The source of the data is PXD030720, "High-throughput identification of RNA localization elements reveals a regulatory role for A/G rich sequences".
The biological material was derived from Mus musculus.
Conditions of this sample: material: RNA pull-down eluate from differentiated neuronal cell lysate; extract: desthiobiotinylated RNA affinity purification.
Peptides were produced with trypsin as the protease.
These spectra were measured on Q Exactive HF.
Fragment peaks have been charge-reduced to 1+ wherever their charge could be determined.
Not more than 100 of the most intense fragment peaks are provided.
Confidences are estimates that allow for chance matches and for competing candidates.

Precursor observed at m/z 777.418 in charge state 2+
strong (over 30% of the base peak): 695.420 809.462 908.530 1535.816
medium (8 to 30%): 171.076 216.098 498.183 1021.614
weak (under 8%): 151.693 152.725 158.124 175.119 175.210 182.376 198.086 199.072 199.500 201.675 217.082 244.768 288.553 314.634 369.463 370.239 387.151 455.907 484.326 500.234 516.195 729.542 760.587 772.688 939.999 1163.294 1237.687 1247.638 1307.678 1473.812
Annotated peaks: y1 +R at 175.119, y4 +PLV at 484.326, y6 +PN at 695.420, y7 +N at 809.462, y8 +V at 908.530, y9 +L at 1021.614, y11 +SE at 1237.687, b2 +QS at 216.098, b2-H2O at 198.086, b2-NH3 at 199.072, b4-NH3 at 387.151, b5-NH3 at 516.195, internal SE at 217.082
Interpretation: QSTSELVNPNPLVR, firm, 99%
Modified residues: none
Matched intensity: 62%
Protein match: IQ domain-containing protein E (Iqce, Q6PCQ0)
Position in protein: 358-371
Precursor neutral mass: 1552.821 Da
Stretches of unproven order: Q1-S2, S4-E5, P9-N10, P11-V13